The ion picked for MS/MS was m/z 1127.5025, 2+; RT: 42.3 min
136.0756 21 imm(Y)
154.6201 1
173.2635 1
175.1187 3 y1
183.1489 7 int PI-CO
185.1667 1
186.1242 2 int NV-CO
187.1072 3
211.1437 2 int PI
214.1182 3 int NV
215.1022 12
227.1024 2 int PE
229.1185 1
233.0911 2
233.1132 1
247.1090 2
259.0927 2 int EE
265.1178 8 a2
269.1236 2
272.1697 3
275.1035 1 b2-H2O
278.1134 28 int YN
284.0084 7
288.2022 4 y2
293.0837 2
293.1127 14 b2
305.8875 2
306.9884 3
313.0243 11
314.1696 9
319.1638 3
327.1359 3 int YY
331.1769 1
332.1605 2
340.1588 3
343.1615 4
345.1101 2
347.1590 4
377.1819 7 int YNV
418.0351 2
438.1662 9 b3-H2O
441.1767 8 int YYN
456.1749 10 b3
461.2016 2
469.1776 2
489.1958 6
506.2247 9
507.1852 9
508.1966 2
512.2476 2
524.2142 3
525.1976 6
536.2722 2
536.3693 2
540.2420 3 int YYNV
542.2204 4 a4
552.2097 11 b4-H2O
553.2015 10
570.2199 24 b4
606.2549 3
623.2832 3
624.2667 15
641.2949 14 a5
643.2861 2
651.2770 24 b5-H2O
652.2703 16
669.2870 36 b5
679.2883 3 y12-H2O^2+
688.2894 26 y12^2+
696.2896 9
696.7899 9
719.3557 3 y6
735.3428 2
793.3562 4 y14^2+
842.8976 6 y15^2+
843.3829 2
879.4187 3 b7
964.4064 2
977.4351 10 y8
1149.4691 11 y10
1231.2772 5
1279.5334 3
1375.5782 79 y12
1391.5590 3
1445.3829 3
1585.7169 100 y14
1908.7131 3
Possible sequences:
1. EYYNVPIPEGDEEGNMELR: 99%
Modifications: none | Elemental formula: C97H144N24O36S | Precursor error: +0.4 ppm | Intensity explained: 69% | Protein: Protein kinase C alpha type (PRKCA, P17252) | Species: Homo sapiens | Measured neutral mass: 2252.990 Da

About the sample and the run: Sampled organism(s): Homo sapiens. For these spectra the fragmentation method was HCD.